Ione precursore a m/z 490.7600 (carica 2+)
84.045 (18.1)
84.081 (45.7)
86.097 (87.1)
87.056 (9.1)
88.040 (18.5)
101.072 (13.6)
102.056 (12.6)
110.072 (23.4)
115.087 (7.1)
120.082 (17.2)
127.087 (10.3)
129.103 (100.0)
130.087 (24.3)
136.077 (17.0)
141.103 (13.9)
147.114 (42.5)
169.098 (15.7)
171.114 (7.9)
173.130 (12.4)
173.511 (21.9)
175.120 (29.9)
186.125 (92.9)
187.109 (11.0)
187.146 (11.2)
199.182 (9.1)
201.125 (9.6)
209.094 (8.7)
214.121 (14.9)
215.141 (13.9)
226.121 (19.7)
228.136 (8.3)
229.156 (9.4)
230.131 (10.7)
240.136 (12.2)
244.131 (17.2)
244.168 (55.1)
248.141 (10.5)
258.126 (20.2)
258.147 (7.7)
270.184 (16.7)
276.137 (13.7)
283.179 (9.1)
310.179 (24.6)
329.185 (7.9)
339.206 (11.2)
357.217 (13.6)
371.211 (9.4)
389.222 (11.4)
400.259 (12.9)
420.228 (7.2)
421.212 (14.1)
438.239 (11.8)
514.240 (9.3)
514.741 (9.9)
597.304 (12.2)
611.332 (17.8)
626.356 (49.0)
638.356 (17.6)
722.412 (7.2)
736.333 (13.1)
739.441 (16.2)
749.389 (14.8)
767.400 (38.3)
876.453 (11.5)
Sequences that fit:
1. NVETVQYK, probability 0.99
Modifications: none
Theoretical neutral mass: 979.4975 Da
Precursor error: +8.1 ppm
Backbone bonds with an ion: 5 of 7
Order not shown by the fragments: N1-V2, T4-V5
Peak labels:
ion	m/z
immonium E-H2O	84.045
immonium K-NH3	84.081
a1+	87.056
immonium Q	101.072
immonium E	102.056
y1-H2O+	129.103
y1-NH3+	130.087
immonium Y	136.077
y1+	147.114
a2+	186.125
b2+	214.121
y2+	310.179
internal TVQ	329.185
y3-H2O+	420.228
y3-NH3+	421.212
y3+	438.239
y5+	638.356
y6-H2O+	749.389
y6+	767.400

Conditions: The sample was taken from Saccharomyces cerevisiae. The sample: method: nano C18 LC, Orbitrap Fusion DDA, label-free. Enzyme: trypsin. Frag. method: HCD.